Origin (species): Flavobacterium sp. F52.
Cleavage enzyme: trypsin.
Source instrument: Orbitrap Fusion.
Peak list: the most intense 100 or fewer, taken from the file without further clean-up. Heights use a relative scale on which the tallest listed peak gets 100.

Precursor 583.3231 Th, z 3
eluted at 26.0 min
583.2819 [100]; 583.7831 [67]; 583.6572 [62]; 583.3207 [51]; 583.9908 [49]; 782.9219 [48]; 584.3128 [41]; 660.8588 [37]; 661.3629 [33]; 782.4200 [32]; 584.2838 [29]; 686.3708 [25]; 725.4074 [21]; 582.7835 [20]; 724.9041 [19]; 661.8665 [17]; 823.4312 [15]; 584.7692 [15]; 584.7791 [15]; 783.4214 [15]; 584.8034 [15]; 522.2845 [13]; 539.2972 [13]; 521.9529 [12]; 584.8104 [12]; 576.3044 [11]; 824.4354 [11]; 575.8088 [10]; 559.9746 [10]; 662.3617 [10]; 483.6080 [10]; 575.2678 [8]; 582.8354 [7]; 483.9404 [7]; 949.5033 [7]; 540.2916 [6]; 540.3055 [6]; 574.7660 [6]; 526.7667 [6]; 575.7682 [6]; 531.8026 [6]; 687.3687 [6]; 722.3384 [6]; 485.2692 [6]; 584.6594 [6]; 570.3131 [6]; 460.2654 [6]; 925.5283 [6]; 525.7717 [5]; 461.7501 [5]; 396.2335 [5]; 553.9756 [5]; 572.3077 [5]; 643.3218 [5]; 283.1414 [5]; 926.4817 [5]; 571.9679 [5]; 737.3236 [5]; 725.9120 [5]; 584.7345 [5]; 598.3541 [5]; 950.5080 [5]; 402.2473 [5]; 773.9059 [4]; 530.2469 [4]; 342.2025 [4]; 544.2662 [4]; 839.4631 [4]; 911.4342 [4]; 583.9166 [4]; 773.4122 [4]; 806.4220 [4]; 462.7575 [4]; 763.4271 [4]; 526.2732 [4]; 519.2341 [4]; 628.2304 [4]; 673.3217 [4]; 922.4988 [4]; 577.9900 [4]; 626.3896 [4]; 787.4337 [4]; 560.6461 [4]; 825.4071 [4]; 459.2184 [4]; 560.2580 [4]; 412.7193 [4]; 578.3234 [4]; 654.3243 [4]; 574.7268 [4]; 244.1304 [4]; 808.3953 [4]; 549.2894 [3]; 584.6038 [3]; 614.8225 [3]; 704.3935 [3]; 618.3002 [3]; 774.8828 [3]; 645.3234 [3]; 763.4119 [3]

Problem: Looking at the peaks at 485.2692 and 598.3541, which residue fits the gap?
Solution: gap=113.0849; residue=leucine or isoleucine (L/I); residue mass=113.0841

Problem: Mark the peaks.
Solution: 402.2473 y3, 539.2972 y4, 686.3708 y5, 823.4312 y6, 922.4988 y7, 461.7501 y7^2, 575.8088 y9^2, 660.8588 y11^2, 724.9041 y12^2, 483.6080 y12^3, 782.4200 y13^2, 521.9529 y13^3, 485.2692 b5, 598.3541 b6, 925.5283 b9, 531.8026 b10^2, 787.4337 b14^2, 522.2845 y4-NH3, 773.4122 y13-H2O^2, 773.9059 y13-NH3^2, 583.3207 p^3, 342.2025 int. LVE, 483.9404 y12^3 iso1, 540.3055 y4 iso1, 583.6572 p^3 iso1, 583.9908 p^3 iso2, 661.3629 y11^2 iso1, 661.8665 y11^2 iso2, 687.3687 y5 iso1, 725.4074 y12^2 iso1, 725.9120 y12^2 iso2, 782.9219 y13^2 iso1, 783.4214 y13^2 iso2, 824.4354 y6 iso1

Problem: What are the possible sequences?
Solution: AIDKGLVEVHFHNLR 99%